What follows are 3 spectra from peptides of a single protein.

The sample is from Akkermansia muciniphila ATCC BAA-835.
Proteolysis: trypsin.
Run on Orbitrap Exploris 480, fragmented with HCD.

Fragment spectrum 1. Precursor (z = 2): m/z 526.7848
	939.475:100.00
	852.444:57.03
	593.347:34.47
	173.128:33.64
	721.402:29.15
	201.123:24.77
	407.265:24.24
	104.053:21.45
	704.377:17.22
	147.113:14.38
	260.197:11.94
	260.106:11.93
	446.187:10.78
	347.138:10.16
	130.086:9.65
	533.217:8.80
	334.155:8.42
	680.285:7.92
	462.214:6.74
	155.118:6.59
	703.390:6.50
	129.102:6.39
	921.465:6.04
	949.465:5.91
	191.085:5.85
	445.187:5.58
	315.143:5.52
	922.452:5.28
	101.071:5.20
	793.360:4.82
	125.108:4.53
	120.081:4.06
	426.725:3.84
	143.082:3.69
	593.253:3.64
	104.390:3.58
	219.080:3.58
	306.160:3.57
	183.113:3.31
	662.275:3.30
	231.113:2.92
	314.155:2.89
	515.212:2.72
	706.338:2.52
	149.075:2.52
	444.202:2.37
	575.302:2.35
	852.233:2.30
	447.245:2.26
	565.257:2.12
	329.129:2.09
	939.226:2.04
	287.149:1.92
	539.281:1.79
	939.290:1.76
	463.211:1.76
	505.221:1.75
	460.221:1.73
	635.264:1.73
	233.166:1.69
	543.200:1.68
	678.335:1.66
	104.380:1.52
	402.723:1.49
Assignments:
y1 147.11
y2 260.20
y3 407.27
y4 593.35
y5 721.40
y6 852.44
y6²⁺ 426.73
y7 939.48
b2 201.12
b4 460.22
y1-H2O 129.10
y1-NH3 130.09
y5-NH3 704.38
y7-H2O 921.47
y7-NH3 922.45
b2-H2O 183.11
b3-H2O 314.16
a2 173.13
internal SM-CO 191.09
internal SM 219.08
internal MQ 260.11
internal QW-CO 287.15
internal WF-CO 306.16
internal QW 315.14
internal SMQ-H2O 329.13
internal WF 334.16
internal SMQ 347.14
internal MQW 446.19
internal QWF 462.21
internal SMQW 533.22
internal QWFL 575.30
internal MQWF 593.25
imm(Q) 101.07
imm(M) 104.05
imm(F) 120.08
Top candidate: LSMQWFLK
Assignment confidence: confident, 99%

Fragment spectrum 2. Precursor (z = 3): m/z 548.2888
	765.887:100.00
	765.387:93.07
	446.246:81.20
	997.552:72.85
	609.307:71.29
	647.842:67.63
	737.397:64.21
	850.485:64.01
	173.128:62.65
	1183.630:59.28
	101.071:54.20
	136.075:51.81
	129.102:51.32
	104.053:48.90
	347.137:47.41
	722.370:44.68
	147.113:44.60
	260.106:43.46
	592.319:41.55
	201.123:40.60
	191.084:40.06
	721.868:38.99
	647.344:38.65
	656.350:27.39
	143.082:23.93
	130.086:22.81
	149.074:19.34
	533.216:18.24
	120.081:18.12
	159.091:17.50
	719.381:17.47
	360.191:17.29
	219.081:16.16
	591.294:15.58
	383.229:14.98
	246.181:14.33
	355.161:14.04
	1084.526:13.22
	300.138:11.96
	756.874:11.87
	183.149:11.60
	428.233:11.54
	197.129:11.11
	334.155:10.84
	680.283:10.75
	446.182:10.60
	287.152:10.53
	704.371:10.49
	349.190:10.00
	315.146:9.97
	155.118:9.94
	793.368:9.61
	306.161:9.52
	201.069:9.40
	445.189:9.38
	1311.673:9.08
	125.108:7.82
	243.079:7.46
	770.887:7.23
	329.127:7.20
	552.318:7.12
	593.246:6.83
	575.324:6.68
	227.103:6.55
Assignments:
y1 147.11
y2 246.18
y3 349.19
y4 446.25
y5 609.31
y6 737.40
y7 850.49
y8 997.55
y9 1183.63
y9²⁺ 592.32
y10²⁺ 656.35
y11²⁺ 721.87
y12²⁺ 765.39
b2 201.12
b6 793.37
b10²⁺ 647.84
y1-H2O 129.10
y1-NH3 130.09
y4-H2O 428.23
y12-NH3²⁺ 756.87
a2 173.13
internal SM-CO 191.08
internal PC 201.07
internal SM 219.08
internal MQ 260.11
internal QW-CO 287.15
internal PCV 300.14
internal WF-CO 306.16
internal QW 315.15
internal SMQ-H2O 329.13
internal WF 334.16
internal SMQ 347.14
internal MQW 446.18
internal SMQW 533.22
internal FLKY 552.32
imm(Q) 101.07
imm(M) 104.05
imm(F) 120.08
imm(Y) 136.08
imm(W) 159.09
y11²⁺ iso1 722.37
y12²⁺ iso1 765.89
Top candidate: LSMQWFLKYPCVK
Assignment confidence: confident, 99%

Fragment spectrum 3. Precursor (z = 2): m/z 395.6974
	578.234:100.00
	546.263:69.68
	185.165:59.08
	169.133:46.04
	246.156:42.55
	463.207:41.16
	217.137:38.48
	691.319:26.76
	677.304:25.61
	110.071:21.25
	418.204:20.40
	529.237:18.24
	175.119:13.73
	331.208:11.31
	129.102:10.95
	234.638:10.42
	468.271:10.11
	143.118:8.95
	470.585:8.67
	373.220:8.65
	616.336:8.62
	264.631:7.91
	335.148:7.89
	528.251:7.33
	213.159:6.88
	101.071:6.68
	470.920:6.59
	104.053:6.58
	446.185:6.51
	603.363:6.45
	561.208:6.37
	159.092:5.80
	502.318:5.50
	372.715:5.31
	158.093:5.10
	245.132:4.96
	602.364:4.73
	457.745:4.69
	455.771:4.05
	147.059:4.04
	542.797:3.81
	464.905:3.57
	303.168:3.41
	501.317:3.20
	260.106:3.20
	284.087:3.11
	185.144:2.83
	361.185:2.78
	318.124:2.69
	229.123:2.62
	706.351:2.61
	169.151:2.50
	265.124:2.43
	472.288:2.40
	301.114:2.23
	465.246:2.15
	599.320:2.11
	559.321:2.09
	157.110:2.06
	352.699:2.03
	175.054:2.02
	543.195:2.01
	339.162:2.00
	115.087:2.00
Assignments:
y1 175.12
y2 246.16
y3 361.19
y4 418.20
y5 546.26
y6 677.30
b2 245.13
y1-H2O 157.11
y1-NH3 158.09
y5-H2O 528.25
y5-NH3 529.24
y5-H2O²⁺ 264.63
y5-NH3²⁺ 265.12
a2 217.14
internal QGD 301.11
imm(Q) 101.07
imm(M) 104.05
Top candidate: LMQGDAR
Assignment confidence: confident, 99%

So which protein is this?
Valine--tRNA ligase (valS, B2UMS7).

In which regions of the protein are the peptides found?
LSMQWFLK (358-365), LSMQWFLKYPCVK (358-370), LMQGDAR (595-601).

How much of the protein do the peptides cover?
They cover 2% of the protein, 20 of its 890 residues.